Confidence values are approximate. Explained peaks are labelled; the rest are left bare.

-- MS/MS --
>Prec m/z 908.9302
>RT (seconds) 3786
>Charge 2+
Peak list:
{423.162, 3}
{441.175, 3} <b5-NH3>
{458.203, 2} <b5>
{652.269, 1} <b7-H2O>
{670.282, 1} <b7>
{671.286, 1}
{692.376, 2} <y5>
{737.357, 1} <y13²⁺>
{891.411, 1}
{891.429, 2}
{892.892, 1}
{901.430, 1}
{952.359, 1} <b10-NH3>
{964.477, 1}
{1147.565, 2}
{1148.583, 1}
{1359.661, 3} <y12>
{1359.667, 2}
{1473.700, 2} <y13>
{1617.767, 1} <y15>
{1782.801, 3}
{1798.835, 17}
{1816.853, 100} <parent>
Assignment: QAGSNPDPDSGVEQIFR (confidence 0.90)
Precursor mass error: +3.9 ppm

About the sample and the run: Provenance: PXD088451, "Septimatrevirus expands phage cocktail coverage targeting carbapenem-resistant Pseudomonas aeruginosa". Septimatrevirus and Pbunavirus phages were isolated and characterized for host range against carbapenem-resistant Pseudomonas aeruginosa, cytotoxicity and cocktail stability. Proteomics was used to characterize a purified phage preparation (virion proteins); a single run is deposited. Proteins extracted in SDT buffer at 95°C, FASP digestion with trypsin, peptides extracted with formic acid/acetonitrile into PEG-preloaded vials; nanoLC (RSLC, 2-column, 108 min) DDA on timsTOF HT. Cleavage enzyme: trypsin. Acquisition was done on timsTOF HT.